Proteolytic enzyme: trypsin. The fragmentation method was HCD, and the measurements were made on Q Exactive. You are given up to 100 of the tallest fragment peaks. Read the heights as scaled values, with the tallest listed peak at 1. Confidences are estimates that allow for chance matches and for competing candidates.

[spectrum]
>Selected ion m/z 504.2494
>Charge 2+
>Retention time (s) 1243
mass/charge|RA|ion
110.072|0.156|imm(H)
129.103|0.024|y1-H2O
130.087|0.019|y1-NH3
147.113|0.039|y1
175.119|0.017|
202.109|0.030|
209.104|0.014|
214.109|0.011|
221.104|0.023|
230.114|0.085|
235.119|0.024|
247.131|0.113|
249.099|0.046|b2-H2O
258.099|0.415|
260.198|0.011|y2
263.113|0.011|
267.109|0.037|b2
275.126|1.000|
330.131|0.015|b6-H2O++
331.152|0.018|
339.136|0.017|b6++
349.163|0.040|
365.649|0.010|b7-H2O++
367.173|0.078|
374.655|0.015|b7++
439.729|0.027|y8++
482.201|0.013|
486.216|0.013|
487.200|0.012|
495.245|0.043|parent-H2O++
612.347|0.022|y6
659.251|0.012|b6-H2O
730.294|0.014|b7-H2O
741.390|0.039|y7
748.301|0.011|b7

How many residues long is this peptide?
Residues: 9.

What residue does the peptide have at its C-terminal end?
Lysine, K.

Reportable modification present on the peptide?
No, nothing to report.

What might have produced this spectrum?
EHEGSHAIK, probability 99%